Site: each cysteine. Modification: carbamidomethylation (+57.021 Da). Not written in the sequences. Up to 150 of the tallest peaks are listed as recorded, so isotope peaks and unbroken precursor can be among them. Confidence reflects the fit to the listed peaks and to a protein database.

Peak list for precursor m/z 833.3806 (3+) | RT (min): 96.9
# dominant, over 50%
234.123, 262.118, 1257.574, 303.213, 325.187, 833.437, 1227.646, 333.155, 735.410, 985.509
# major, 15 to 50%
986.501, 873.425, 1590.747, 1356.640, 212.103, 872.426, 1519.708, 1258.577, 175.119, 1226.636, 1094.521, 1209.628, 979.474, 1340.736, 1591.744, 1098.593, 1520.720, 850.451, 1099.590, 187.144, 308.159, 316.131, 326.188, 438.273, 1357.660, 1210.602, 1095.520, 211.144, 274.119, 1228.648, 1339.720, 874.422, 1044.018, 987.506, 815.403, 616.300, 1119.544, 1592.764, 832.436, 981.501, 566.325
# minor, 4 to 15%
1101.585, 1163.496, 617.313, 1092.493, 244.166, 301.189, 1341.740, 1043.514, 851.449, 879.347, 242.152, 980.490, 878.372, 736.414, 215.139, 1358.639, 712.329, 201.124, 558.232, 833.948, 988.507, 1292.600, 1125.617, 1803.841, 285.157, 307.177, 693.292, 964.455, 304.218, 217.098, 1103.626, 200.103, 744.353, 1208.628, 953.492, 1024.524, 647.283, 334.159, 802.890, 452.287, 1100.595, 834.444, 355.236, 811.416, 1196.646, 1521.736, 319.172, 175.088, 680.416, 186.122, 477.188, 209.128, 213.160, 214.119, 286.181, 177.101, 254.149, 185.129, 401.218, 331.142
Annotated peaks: 175.119 y1 | 303.213 y2 | 735.410 y6 | 850.451 y7 | 979.474 y8 | 1094.521 y9 | 1257.574 y10 | 1356.640 y11 | 1519.708 y12 | 1590.747 y13 | 1803.841 y16 | 262.118 b2 | 333.155 b3 | 401.218 y3-NH3 | 316.131 b3-NH3 | 234.123 a2 | 200.103 int(AAG) | 214.119 int(GGV) | 285.157 int(GGVA) | 304.218 y2 M+1 | 334.159 b3 M+1 | 736.414 y6 M+1 | 851.449 y7 M+1 | 1095.520 y9 M+1 | 1258.577 y10 M+1 | 1520.720 y12 M+1 | 1521.736 y12 M+2 | 1591.744 y13 M+1
Assignment: NFAAGM[Oxidation]SGGVAYVYDEDGLFDKR
Estimated confidence: very high
PTMs: oxidation on M6
Explained intensity: 39%
Backbone bonds with an ion: 13 of 22
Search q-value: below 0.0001
Source protein: Glutamate synthase [NADPH] large chain (gltB, Q1LI91)
Neutral mass: 2497.120 Da
Residues whose order the peaks leave open: N1-F2, A4-S7, G8-V10, G18-D21
Probably co-isolated: NPLIQIIGAQPAEGSR, charge 2, m/z 832.46; its peaks: 212.103 b2 | 319.172 y3 | 325.187 b3 | 438.273 b4 | 566.325 b5 | 616.300 y6 | 815.403 y8 | 872.426 y9 | 985.509 y10 | 1098.593 y11

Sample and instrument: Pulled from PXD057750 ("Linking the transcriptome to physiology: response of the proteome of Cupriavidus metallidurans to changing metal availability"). Sampled organism(s): Cupriavidus metallidurans CH34. The sample: medium: Tris-buffered mineral salt medium with sodium gluconate. Cleaved with trypsin. Acquisition details: instrument Orbitrap Exploris 480, fragmentation HCD.